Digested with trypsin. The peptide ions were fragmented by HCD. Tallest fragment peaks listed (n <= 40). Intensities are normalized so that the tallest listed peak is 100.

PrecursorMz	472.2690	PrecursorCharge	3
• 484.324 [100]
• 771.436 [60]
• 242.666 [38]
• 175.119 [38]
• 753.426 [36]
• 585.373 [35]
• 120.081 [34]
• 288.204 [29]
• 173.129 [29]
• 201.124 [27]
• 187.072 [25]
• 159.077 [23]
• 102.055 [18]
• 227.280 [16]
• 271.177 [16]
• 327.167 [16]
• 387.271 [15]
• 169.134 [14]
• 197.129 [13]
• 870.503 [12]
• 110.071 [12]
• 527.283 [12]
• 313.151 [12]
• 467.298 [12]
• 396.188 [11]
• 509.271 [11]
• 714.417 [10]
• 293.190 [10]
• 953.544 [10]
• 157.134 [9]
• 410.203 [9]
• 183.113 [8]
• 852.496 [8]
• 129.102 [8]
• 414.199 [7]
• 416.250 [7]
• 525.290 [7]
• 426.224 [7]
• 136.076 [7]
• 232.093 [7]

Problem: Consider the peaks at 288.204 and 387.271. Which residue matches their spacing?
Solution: The interval measures 99.067 and matches valine (V), residue mass 99.068.

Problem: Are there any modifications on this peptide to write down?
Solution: No modification to report.

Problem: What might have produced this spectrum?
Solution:
- LSGSVTVGETPVIR 0.99

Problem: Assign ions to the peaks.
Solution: 102.055 imm(E) | 159.077 internal GE-CO | 169.134 internal PV-CO | 173.129 a2 | 175.119 y1 | 183.113 b2-H2O | 187.072 internal GE | 197.129 internal PV | 201.124 b2 | 232.093 internal SGS | 242.666 y4++ | 271.177 y2-NH3 | 288.204 y2 | 293.190 y5++ | 327.167 b4-H2O | 387.271 y3 | 467.298 y4-NH3 | 484.324 y4 | 527.283 b6-H2O | 585.373 y5 | 714.417 y6 | 753.426 y7-H2O | 771.436 y7 | 852.496 y8-H2O | 870.503 y8 | 953.544 y9-H2O

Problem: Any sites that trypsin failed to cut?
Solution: It has none.

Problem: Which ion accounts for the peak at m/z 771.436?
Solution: The peak at m/z 771.436 is y7: the last 7 residues (GETPVIR), charge 1+.

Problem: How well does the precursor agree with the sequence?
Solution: Calculated m/z 472.2682 implies an error of +1.7 ppm.

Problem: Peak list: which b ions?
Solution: b2.